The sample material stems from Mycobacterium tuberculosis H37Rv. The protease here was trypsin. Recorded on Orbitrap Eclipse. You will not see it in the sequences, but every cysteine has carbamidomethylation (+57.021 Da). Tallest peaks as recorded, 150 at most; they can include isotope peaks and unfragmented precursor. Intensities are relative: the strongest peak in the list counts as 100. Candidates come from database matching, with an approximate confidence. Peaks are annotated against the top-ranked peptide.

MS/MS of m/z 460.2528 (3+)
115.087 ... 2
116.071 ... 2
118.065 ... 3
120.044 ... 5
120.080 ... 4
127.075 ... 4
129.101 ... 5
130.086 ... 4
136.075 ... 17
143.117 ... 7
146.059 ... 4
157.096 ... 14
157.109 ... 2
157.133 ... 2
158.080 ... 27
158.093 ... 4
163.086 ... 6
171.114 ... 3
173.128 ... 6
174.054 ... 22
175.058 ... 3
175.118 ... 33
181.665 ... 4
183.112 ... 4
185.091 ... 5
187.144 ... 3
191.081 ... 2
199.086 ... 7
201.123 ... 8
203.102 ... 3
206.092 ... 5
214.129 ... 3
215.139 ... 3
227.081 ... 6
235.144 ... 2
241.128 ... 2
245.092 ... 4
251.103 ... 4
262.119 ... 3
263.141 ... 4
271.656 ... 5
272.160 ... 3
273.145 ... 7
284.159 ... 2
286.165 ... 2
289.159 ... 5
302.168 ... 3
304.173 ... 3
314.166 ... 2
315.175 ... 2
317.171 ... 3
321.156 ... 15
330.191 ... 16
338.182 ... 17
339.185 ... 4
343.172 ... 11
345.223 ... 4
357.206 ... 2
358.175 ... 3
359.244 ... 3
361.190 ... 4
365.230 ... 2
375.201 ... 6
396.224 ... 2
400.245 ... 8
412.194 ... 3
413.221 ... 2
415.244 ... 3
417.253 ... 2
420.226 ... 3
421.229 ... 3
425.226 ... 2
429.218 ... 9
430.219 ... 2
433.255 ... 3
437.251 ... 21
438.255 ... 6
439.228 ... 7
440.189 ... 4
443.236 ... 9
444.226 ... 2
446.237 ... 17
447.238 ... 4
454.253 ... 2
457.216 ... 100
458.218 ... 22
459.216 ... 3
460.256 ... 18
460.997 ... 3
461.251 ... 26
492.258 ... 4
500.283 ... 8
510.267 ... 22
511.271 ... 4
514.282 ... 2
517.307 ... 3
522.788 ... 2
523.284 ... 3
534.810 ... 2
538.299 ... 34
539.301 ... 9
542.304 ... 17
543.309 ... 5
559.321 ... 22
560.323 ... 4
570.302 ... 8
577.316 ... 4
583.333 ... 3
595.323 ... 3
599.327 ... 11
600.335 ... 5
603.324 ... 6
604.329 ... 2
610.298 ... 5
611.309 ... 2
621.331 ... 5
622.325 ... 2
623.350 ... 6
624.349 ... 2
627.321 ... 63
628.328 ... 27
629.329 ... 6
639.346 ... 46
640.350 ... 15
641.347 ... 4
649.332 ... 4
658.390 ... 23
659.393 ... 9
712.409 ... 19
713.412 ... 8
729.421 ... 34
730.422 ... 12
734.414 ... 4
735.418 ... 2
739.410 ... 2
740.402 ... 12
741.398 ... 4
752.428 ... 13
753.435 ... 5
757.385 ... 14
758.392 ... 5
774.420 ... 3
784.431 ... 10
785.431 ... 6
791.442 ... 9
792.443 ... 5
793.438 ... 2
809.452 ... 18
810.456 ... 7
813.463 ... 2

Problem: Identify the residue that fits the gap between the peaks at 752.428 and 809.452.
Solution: The separation is 57.024, consistent with glycine (G) at residue mass 57.021.

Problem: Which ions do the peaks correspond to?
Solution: 175.118 (y1 +R); 338.182 (y2 +Y); 437.251 (y3 +V); 538.299 (y4 +T); 639.346 (y5 +T); 752.428 (y6 +L); 809.452 (y7 +G); 214.129 (b2 +RG); 343.172 (b3 +E); 457.216 (b4 +N); 570.302 (b5 +I); 627.321 (b6 +G); 314.166 (b6 2+); 740.402 (b7 +L); 421.229 (b8 2+ +T); 157.109 (y1-H2O); 158.093 (y1-NH3); 321.156 (y2-NH3); 420.226 (y3-NH3); 621.331 (y5-H2O); 622.325 (y5-NH3); 734.414 (y6-H2O); 791.442 (y7-H2O); 396.224 (y7-H2O 2+); 163.086 (b3-H2O 2+); 440.189 (b4-NH3); 610.298 (b6-NH3); 315.175 (a3); 429.218 (a4); 542.304 (a5); 599.327 (a6); 712.409 (a7); 454.253 (precursor-H2O 3+); 460.256 (precursor 3+); 143.117 (int. IG-CO); 171.114 (int. IG); 173.128 (int. TV-CO); 183.112 (int. TV-H2O); 185.091 (int. TT-H2O); 187.144 (int. LT-CO); 201.123 (int. TV); 203.102 (int. TT); 215.139 (int. LT); 235.144 (int. VY-CO); 263.141 (int. VY); 272.160 (int. GLT); 136.075 (imm. Y); 339.185 (y2 iso1); 430.219 (a4 iso1); 438.255 (y3 iso1); 458.218 (b4 iso1); 539.301 (y4 iso1); 543.309 (a5 iso1); 600.335 (a6 iso1); 628.328 (b6 iso1); 629.329 (b6 iso2); 640.350 (y5 iso1); 641.347 (y5 iso2); 713.412 (a7 iso1); 735.418 (y6-H2O iso1); 741.398 (b7 iso1); 753.435 (y6 iso1); 792.443 (y7-H2O iso1); 810.456 (y7 iso1)

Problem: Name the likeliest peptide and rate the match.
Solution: RGENIGLTTVYR 99%

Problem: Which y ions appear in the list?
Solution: y1, y2, y3, y4, y5, y6 and y7.

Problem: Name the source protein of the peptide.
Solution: Zinc uptake regulation protein (zur, P9WN85), residues 38 to 49.

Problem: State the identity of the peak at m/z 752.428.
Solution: Ion y6 is the peak at m/z 752.428: the last 6 residues (LTTVYR), charge 1+.

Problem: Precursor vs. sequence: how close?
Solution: The error is +0.1 ppm relative to the theoretical m/z of 460.2528.